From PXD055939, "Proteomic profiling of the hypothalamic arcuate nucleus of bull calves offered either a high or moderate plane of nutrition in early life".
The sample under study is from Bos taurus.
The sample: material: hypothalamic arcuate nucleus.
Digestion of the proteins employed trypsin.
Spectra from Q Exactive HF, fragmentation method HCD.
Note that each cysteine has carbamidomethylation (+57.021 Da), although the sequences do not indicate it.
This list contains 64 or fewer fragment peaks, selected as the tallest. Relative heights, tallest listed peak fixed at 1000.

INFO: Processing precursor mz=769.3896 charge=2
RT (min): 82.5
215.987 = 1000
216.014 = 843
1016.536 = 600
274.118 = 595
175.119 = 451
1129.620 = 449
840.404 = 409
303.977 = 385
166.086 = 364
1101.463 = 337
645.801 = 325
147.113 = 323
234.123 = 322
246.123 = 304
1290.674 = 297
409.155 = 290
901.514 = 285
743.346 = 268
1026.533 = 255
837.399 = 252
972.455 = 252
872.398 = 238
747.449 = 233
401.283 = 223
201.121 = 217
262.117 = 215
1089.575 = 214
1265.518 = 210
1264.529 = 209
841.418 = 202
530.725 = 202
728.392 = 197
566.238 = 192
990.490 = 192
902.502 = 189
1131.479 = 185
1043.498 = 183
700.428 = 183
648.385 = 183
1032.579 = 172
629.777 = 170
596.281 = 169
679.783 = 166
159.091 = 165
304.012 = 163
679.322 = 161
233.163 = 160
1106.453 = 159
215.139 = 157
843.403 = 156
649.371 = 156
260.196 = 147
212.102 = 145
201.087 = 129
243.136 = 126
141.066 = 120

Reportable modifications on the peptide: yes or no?
Yes, oxidation on M3.

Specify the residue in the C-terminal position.
It is arginine (R).

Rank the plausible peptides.
NFM(ox)LDSNGELLIR (99%)

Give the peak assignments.
y1 175.119 | a2 234.123 | b2 262.117 | y3 401.283 | b3 409.155 | y6 700.428 | y8 901.514 | y9 1016.536 | y10 1129.620